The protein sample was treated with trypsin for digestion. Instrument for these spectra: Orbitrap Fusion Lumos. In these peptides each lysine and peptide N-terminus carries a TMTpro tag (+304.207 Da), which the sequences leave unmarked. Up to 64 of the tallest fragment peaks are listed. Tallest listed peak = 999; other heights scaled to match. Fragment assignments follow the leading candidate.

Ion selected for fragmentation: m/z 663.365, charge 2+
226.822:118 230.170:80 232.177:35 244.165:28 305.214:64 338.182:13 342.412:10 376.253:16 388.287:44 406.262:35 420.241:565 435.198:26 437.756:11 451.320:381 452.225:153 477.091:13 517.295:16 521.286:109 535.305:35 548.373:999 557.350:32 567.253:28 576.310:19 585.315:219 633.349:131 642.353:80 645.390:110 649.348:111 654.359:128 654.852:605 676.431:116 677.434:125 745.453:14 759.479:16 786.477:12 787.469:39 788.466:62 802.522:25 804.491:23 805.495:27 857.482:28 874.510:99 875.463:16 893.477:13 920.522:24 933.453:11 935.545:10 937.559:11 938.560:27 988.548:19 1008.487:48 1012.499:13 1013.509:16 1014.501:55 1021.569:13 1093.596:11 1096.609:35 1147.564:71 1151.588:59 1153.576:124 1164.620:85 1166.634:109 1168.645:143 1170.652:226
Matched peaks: 338.18 -> y(2) +YR; 452.23 -> y(3) +N; 567.25 -> y(4) +D; 376.25 -> b(1) +A; 759.48 -> b(4) +NLR; 874.51 -> b(5) +D; 437.76 -> b(5)++; 988.55 -> b(6) +N; 576.31 -> b(7)++ +Y; 435.20 -> y(3)-NH3; 933.45 -> y(7)-NH3; 857.48 -> b(5)-NH3; 654.36 -> parent-H2O++; 654.85 -> parent-NH3++; 305.21 -> cleaved tag
Assignment: ANLRDNYR
Assignment confidence: 98%
Mods: only the fixed ones; Intensity explained: 21%; Measured neutral mass: 1324.715 Da